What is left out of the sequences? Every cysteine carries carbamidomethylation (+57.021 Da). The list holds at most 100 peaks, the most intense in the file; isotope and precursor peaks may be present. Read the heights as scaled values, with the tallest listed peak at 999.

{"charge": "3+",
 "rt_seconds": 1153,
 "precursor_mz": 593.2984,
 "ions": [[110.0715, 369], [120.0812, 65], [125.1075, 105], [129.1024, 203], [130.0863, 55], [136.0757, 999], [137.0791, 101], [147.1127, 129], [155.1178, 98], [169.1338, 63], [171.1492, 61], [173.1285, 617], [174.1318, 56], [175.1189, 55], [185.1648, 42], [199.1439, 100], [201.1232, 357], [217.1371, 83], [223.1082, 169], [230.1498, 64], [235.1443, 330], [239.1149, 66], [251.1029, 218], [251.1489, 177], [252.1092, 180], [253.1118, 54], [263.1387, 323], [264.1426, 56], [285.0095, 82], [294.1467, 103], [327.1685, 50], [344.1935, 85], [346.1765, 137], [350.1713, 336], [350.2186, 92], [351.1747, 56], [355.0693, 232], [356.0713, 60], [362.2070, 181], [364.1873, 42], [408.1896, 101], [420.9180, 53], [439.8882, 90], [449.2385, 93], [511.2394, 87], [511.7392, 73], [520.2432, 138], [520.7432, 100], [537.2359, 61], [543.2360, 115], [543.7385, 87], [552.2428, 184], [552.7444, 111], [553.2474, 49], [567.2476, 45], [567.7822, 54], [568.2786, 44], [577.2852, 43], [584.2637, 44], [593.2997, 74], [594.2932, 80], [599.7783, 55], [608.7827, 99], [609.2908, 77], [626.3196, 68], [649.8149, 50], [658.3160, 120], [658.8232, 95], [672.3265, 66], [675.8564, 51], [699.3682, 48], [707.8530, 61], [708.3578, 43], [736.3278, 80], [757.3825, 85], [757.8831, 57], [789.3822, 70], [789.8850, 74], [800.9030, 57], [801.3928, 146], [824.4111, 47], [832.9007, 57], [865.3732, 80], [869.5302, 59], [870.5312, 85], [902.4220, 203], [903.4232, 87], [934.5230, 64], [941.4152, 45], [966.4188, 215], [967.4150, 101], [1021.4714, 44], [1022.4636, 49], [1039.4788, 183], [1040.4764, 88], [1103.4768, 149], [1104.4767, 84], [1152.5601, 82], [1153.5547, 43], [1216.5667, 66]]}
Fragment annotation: 110.0715 imm. H, 129.1024 y1-18, 130.0863 y1-17, 136.0757 imm. Y, 137.0791 imm. Y+i, 147.1127 y1, 171.1492 int(VV-28), 173.1285 a2, 174.1318 a2+i, 199.1439 int(VV), 201.1232 b2, 223.1082 int(SY-28), 230.1498 y2-64, 235.1443 int(YV-28), 239.1149 int(HT), 251.1029 int(SY), 251.1489 int(LH), 263.1387 int(YV), 264.1426 int(YV)+i, 294.1467 y2, 344.1935 y3-64, 346.1765 b3-18, 350.1713 int(SYV), 350.2186 int(VLH), 351.1747 int(SYV)+i, 362.2070 int(YVV), 364.1873 b3, 408.1896 y3, 449.2385 int(SYVV), 520.2432 y9-64^2, 520.7432 y9-64^2+i, 537.2359 y4, 543.2360 y9-18^2, 543.7385 y9-18^2+i, 552.2428 y9^2, 552.7444 y9^2+i, 553.2474 y9^2+2i, 593.2997 precursor^3, 599.7783 y10-18^2, 608.7827 y10^2, 626.3196 y11-64^2, 649.8149 y11-17^2, 658.3160 y11^2, 658.8232 y11^2+i, 672.3265 y6-64, 675.8564 y12-64^2, 707.8530 y12^2, 708.3578 y12^2+i, 736.3278 y6, 757.3825 y13-64^2, 757.8831 y13-64^2+i, 789.3822 y13^2, 789.8850 y13^2+i, 800.9030 y14-64^2, 832.9007 y14^2, 865.3732 y7, 902.4220 y8-64, 903.4232 y8-64+i, 966.4188 y8, 967.4150 y8+i, 1039.4788 y9-64, 1040.4764 y9-64+i, 1103.4768 y9, 1104.4767 y9+i, 1152.5601 y10-64, 1153.5547 y10-64+i, 1216.5667 y10
Peptide: LSYVVLHTEAQENM[Oxidation]K - 99%
PTMs: oxidation on M14; Molecular formula: C77H124N20O26S; Calculated mass: 1776.8716 Da; Matched intensity: 79%; Backbone bonds with an ion: 13 of 14; Organism: Anncaliia algerae; Observed mass: 1776.873 Da

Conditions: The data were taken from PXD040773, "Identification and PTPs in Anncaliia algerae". Organism of origin: Anncaliia algerae. Experimental condition: material: purified polar tubes from germinated spores; extract: 2.5% SDS extract. enzyme=trypsin. Tandem mass spectra were obtained on Q Exactive HF by means of HCD fragmentation.